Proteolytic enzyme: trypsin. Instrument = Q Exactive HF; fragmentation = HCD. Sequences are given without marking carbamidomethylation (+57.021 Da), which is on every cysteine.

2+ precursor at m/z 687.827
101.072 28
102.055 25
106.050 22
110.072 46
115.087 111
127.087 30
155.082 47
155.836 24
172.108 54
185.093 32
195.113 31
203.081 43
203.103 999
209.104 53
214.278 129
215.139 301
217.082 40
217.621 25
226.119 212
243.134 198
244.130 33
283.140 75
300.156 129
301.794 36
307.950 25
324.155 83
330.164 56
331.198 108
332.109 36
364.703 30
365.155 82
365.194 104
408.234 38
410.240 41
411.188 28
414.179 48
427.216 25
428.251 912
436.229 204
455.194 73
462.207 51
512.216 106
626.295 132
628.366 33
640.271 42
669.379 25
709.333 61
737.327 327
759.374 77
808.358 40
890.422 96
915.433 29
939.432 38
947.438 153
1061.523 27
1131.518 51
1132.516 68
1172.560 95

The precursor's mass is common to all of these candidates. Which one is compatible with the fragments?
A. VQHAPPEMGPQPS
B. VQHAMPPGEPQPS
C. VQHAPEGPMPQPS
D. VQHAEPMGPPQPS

A
For the b and y ions, the match counts are 9 for A, 7 for B, 7 for C and 7 for D.

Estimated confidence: 99%
What each peak is: 101.072 (immonium Q); 102.055 (immonium E); 106.050 (y1); 110.072 (immonium H); 185.093 (y2-H2O); 203.103 (y2); 283.140 (int. GPQ); 324.155 (int. PPE); 365.194 (b3); 408.234 (a4); 411.188 (y4-NH3); 414.179 (int. MGPQ); 436.229 (b4); 455.194 (int. PPEM); 512.216 (int. PPEMG); 626.295 (b12-H2O++); 759.374 (b7); 890.422 (b8); 939.432 (y9); 947.438 (b9); 1172.560 (b11)